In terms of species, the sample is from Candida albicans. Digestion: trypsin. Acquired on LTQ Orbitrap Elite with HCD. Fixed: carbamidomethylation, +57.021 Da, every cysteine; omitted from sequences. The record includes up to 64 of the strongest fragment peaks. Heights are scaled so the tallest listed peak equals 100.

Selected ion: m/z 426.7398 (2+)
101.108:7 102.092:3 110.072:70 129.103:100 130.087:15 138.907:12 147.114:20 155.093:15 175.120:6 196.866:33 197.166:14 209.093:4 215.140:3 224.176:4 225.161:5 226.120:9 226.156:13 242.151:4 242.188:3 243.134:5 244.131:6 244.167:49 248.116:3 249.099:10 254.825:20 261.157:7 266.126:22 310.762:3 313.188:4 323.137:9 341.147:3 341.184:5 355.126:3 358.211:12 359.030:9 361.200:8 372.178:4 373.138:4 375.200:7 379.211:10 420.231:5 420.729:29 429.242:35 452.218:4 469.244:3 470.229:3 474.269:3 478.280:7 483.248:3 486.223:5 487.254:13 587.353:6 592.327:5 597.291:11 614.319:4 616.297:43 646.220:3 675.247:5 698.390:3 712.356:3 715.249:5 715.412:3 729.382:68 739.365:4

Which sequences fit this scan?
* HQLVNNK (high, 99%)

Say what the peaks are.
mz,ion
101.108,imm K
110.072,imm H
129.103,y1-H2O
130.087,y1-NH3
147.114,y1
244.131,y2-NH3
248.116,b2-H2O
249.099,b2-NH3
261.157,y2
266.126,b2
358.211,y6 2+
361.200,b3-H2O
375.200,y3
379.211,b3
474.269,y4
478.280,b4
587.353,y5
592.327,b5
698.390,y6-NH3
715.412,y6

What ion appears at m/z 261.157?
The peak at m/z 261.157 is y2: the last 2 residues (NK), charge 1+.

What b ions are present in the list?
b2, b3, b4 and b5.

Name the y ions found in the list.
y1, y2, y3, y4, y5 and y6.